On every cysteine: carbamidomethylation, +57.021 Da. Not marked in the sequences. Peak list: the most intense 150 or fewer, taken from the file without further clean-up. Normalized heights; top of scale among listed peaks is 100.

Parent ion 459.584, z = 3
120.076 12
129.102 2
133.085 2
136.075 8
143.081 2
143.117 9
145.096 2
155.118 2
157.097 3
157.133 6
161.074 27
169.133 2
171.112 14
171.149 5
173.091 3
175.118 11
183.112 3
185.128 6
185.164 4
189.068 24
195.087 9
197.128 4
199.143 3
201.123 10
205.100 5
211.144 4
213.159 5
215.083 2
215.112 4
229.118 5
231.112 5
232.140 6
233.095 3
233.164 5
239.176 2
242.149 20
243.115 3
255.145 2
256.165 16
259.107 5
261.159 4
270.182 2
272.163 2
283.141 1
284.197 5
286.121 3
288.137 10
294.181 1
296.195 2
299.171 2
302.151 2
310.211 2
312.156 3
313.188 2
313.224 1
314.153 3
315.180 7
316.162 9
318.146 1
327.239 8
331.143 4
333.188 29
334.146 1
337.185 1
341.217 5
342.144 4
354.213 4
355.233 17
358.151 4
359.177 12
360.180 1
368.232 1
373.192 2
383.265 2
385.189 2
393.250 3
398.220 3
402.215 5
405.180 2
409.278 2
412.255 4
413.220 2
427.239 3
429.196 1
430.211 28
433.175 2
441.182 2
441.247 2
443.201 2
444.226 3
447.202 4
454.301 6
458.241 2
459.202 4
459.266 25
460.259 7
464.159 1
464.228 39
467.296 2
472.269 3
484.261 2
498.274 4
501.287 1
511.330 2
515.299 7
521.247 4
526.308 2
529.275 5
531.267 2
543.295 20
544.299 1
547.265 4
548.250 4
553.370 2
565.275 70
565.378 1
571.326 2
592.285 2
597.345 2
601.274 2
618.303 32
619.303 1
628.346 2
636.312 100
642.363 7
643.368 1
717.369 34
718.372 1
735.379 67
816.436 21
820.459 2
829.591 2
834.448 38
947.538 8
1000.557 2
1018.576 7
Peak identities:
143.081	internal AA
143.117	internal VA-CO
145.096	internal AT-CO
157.133	internal AI-CO
161.074	a2
171.112	internal VA
171.149	internal VV-CO
173.091	internal AT
175.118	y1
185.128	internal AI
185.164	internal IV-CO
189.068	b2
199.143	internal VV
205.100	internal TM-CO
213.159	internal IV
215.083	internal TM-H2O
215.112	y2-NH3
232.140	y2
233.095	internal TM
242.149	internal VAA
256.165	internal AAI
270.182	internal VVA
283.141	y5++
284.197	internal AIV
288.137	b3
302.151	internal MVA
315.180	y3-H2O
316.162	y3-NH3
333.188	y3
355.233	internal VAAI
359.177	b4
360.180	b4 isotope
373.192	internal MVAA
383.265	internal AIVV
402.215	a5
405.180	internal ATMT
430.211	b5
447.202	y4-NH3
464.228	y4
515.299	a6
543.295	b6
544.299	b6 isotope
547.265	y5-H2O
548.250	y5-NH3
565.275	y5
618.303	y6-H2O
619.303	y6-H2O isotope
636.312	y6
642.363	b7
643.368	b7 isotope
717.369	y7-H2O
718.372	y7-H2O isotope
735.379	y7
816.436	y8-H2O
834.448	y8
947.538	y9
1000.557	y10-H2O
1018.576	y10
Match: GMVAAIVVATMTGR [0.99]
Matched intensity: 75% | Bonds covered: 12 of 13 | Measured neutral mass: 1375.730 Da | Residues the ladder does not order: G1-M2

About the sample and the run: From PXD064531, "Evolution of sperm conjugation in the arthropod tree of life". The sample: organism: Cuerna striata; material: spermatostyles (pooled from several males); extract: SDS-PAGE gel slice, in-gel tryptic digest; fraction: gel slice 3. Cleaved with trypsin. Source instrument: Orbitrap Fusion Lumos.